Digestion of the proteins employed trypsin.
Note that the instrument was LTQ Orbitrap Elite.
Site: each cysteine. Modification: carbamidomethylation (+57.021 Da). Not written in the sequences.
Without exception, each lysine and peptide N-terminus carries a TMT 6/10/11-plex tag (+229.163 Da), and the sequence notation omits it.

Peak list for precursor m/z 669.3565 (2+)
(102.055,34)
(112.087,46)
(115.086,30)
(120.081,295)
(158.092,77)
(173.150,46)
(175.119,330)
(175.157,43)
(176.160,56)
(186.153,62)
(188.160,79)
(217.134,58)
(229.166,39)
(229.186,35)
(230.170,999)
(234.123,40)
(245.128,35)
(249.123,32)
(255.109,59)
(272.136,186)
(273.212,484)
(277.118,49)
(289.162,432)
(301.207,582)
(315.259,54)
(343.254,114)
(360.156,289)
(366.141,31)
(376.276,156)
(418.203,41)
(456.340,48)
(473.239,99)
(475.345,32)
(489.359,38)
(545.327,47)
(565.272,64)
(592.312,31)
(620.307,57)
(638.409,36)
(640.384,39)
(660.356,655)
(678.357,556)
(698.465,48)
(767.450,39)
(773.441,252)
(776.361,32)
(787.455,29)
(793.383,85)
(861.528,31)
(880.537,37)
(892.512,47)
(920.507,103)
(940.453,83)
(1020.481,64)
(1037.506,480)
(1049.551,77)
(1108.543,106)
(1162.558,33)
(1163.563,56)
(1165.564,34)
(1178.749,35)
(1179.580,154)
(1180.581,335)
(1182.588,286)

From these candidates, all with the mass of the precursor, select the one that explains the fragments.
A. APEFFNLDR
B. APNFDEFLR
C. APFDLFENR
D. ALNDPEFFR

C; APFDLFENR. Matched b and y fragment ions: 4 for A, 4 for B, 14 for C and 3 for D.

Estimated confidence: 99%
Peak assignments: 102.055 is immonium E, 112.087 is immonium R-NH3, 120.081 is immonium F, 158.092 is y1-NH3, 175.119 is y1, 217.134 is int. PF-CO, 230.170 is cleaved tag, 245.128 is int. PF, 249.123 is int. FE-CO, 272.136 is y2-NH3, 273.212 is a1, 277.118 is int. FE, 289.162 is y2, 301.207 is b1, 360.156 is int. PFD, 418.203 is y3, 473.239 is int. PFDL, 545.327 is b3, 565.272 is y4, 620.307 is int. PFDLF, 660.356 is b4, 678.357 is y5, 773.441 is b5, 776.361 is y6-NH3, 793.383 is y6, 892.512 is a6, 920.507 is b6, 940.453 is y7, 1020.481 is y8-NH3, 1037.506 is y8, 1049.551 is b7